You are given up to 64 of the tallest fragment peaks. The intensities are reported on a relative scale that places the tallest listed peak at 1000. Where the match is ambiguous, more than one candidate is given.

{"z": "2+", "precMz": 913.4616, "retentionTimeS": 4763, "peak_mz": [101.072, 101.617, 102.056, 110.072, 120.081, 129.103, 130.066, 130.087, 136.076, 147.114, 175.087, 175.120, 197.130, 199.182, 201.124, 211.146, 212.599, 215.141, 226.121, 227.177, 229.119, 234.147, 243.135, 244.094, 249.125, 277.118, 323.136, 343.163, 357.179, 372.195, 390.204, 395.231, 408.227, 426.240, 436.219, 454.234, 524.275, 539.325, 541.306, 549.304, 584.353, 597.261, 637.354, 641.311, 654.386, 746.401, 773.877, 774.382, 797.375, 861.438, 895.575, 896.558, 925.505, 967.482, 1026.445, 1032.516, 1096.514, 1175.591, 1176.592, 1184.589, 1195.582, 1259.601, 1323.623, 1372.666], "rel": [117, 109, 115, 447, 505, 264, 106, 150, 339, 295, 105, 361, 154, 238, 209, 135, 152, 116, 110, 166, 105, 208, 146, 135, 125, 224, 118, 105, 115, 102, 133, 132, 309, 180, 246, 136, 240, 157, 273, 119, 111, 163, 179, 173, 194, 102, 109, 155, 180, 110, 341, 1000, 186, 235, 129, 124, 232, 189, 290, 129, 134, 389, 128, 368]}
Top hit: EGGPLLYEGISLTM[+15.9949]N[+0.9840]SK (prob. 90%)
Precursor mass error: +14.8 ppm | Cleavages seen: 9 of 16 | Protein match: Prolyl 3-hydroxylase 1 (P3H1, Q32P28) | Species: Homo sapiens
Assignments:
| m/z | ion |
|---|---|
| 147.11 | y1 +K |
| 234.15 | y2 +S |
| 597.26 | y5 +TM[+15.9949]N[+0.9840] |
| 797.38 | y7 +SL |
| 967.48 | y9 +GI |
| 1096.51 | y10 +E |
| 1259.60 | y11 +Y |
| 1372.67 | y12 +L |
| 244.09 | b3 +EGG |
| 454.23 | b5 +PL |
| 129.10 | y1-H2O |
| 130.09 | y1-NH3 |
| 323.14 | b4-H2O |
| 436.22 | b5-H2O |
| 549.30 | b6-H2O |
| 102.06 | a1 |
| 426.24 | a5 |
| 136.08 | imm. Y |

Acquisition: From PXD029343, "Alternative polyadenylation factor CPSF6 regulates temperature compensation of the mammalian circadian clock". The specimen is from Homo sapiens. Sample details: strain: U-2 OS; material: cells. The peptides result from digestion with trypsin. Precursors were fragmented using HCD; instrument: Q Exactive HF.